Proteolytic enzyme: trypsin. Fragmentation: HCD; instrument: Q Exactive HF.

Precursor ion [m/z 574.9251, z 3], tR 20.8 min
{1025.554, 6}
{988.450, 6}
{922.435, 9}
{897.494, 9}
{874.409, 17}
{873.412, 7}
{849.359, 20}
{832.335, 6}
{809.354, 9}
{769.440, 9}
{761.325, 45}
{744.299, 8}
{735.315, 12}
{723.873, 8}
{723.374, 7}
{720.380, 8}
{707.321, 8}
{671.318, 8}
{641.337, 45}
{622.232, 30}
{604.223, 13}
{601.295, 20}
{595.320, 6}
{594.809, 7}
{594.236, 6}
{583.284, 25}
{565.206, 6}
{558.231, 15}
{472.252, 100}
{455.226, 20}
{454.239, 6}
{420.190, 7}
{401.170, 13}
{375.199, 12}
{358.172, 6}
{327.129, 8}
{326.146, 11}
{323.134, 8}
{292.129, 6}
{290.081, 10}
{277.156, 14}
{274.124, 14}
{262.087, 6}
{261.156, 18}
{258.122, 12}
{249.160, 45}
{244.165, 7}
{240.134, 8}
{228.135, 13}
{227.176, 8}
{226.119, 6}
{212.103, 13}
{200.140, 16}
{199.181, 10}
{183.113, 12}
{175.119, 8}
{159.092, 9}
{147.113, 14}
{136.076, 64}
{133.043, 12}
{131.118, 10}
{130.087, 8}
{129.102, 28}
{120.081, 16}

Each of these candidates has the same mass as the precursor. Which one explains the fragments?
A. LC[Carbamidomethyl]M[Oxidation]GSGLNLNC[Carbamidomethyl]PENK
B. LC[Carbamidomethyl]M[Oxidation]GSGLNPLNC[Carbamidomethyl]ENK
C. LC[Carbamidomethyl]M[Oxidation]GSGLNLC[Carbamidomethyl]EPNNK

Which one? C, LC[Carbamidomethyl]M[Oxidation]GSGLNLC[Carbamidomethyl]EPNNK. Matched b and y ions stand at 10 for A, 9 for B and 13 for C.

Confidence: very high
Fragment assignments: {"472.252": "y4", "761.325": "y6", "622.232": "b6", "129.102": "y1-H2O", "583.284": "y5-H2O", "455.226": "y4-NH3", "601.295": "y5", "849.359": "b8", "261.156": "y2", "874.409": "y7", "200.140": "int LN-CO", "558.231": "b6-CH4SO", "147.113": "y1", "274.124": "b2", "228.135": "int LN", "212.103": "int PN", "604.223": "b6-H2O", "133.043": "C(cam) immonium", "375.199": "y3", "735.315": "b7", "326.146": "int PNN", "290.081": "int C[Carbamidomethyl]E", "671.318": "b7-CH4SO", "130.087": "y1-NH3", "744.299": "y6-NH3", "707.321": "a7", "594.236": "a6", "262.087": "int C[Carbamidomethyl]E-CO", "358.172": "y3-NH3", "988.450": "y8", "454.239": "y4-H2O", "565.206": "b5", "832.335": "b8-NH3"}